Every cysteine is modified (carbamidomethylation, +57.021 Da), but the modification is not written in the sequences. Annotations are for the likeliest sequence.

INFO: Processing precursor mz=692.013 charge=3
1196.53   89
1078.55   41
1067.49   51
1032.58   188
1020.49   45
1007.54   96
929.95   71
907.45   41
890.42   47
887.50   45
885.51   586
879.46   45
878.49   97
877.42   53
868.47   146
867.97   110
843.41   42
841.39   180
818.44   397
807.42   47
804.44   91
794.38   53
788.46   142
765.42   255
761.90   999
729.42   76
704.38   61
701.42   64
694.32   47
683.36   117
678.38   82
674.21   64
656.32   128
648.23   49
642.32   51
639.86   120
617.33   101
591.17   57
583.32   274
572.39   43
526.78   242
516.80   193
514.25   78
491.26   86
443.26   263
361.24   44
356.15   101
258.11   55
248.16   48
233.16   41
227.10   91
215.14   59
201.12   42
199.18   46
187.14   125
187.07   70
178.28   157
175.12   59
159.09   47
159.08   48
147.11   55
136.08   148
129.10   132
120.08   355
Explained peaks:
imm. F	120.08
y1-18	129.10
y1	147.11
a2	159.08
b2	187.07
y2	248.16
PEE internal	356.15
y3	361.24
y11^2	617.33
y6	678.38
b6	694.32
y7	765.42
b7	841.39
y9	1007.54
b9	1067.49
b10	1196.53
Peptide matches:
  GEMKTFFPEEISSMVLTK | 0.99
Modified residues: none | Formula: C93H148N20O29S2 | Explained intensity: 22% | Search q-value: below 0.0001

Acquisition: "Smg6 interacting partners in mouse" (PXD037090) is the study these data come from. Sample origin: Mus musculus. Recorded for this sample: material: chromatoid body from testis; genotype: Smg6 germ-cell conditional knockout (Ngn3-Cre); extract: DDX4 immunoprecipitation (chromatoid body isolation). The peptides result from digestion with trypsin. The measurements used LTQ Orbitrap Elite as the mass spectrometer and HCD for fragmentation.